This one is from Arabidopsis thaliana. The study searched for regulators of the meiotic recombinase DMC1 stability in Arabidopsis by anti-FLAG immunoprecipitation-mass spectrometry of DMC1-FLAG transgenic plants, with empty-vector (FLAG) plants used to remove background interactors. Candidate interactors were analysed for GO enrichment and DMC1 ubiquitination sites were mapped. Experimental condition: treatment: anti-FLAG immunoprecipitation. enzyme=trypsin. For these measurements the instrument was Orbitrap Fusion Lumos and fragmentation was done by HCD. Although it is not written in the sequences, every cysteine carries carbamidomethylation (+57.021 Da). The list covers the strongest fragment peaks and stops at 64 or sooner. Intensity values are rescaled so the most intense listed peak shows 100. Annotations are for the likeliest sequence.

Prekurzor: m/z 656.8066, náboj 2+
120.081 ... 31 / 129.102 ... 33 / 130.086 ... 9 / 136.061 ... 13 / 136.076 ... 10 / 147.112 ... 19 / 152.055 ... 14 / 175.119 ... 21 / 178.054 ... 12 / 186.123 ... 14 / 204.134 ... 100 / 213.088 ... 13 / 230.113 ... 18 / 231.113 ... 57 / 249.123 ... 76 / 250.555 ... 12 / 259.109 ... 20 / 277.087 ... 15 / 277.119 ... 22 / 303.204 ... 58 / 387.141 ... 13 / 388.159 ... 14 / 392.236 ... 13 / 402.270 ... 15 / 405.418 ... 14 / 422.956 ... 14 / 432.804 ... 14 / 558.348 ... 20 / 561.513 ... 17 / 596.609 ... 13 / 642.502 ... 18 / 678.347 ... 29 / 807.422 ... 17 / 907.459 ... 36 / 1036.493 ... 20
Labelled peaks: 204.134 (y_2) | 249.123 (a_2) | 303.204 (y_3) | 907.459 (y_8) | 129.102 (y_1-H2O) | 120.081 (Imm-F) | 678.347 (y_6) | 277.119 (b_2) | 259.109 (b_2-H2O) | 1036.493 (y_9) | 147.112 (y_1) | 230.113 (int TQ) | 402.270 (y_4) | 277.087 (int M[Oxidation]E) | 186.123 (y_2-H2O) | 130.086 (y_1-NH3)
Match: EFETQM[Oxidation]EVVGK
Certainty: high, 99%
PTMs: oxidation on M6 | Molecular formula: C56H89N13O21S | Mass error: -2.3 ppm | Explained intensity: 62% | Bond coverage: 7 of 10 | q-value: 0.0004 | Neutral mass: 1311.599 Da